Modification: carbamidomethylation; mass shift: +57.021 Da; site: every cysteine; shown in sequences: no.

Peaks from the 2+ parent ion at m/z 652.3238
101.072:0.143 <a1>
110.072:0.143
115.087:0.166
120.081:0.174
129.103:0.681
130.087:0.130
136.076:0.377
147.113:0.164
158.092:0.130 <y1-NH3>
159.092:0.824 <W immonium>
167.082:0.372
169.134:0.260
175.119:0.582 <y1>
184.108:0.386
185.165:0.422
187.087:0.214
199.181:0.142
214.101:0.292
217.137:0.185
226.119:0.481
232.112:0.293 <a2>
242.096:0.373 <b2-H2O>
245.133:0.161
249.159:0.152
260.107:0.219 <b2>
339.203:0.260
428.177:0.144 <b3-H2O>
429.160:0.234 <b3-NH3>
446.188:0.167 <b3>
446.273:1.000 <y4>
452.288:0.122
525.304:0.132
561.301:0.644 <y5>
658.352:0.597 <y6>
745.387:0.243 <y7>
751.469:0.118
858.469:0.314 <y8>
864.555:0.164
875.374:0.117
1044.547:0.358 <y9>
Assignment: QMWLSPN(+0.98)GTIR
Reliability: near certain, 99%
PTMs: deamidation on N7 | Error: -4.6 ppm | Bond coverage: 7 of 10 | Taxon: Neurospora crassa | Precursor neutral mass: 1302.633 Da

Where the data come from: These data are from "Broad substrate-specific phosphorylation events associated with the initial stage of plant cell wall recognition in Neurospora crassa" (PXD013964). The sample is from Neurospora crassa. Digestion was done with trypsin. Mass spectrometer used: Q Exactive.